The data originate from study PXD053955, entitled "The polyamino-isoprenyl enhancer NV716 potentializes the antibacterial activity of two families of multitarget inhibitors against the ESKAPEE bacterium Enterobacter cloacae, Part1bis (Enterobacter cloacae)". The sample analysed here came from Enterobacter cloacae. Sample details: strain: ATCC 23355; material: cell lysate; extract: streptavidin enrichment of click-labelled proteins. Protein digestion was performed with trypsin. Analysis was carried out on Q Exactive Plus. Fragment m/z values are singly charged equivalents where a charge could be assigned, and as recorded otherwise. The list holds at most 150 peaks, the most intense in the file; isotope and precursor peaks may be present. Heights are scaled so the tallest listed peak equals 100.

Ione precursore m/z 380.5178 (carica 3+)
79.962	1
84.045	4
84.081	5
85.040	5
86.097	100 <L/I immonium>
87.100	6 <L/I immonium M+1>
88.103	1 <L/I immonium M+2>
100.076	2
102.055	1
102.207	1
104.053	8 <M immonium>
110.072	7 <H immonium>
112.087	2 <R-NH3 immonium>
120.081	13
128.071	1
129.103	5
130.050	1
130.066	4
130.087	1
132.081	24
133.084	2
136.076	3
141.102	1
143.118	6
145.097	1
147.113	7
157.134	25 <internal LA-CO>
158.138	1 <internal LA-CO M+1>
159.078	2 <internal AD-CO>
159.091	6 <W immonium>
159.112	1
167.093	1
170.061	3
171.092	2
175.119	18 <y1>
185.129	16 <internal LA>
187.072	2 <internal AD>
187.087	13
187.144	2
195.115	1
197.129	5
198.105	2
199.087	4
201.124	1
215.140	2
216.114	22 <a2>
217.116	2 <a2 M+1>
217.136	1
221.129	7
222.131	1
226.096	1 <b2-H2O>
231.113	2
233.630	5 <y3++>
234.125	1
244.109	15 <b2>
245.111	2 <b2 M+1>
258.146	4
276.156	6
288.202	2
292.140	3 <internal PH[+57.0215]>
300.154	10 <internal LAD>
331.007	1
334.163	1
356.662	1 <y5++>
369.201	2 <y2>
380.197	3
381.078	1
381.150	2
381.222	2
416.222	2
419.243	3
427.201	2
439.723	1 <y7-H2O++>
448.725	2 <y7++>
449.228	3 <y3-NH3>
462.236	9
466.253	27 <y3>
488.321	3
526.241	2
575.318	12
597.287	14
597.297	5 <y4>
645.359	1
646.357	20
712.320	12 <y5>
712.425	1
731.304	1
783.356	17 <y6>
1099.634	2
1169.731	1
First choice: GWLADMPH[+57.0215]R
Posterior probability: 90%
Modified residues: carbamidomethylation on H8
Elemental formula: C50H74N16O13S
Monoisotopic mass: 1138.5342 Da
Bonds covered: 7 of 8
Measured neutral mass: 1138.532 Da
Residues whose order the peaks leave open: G1-W2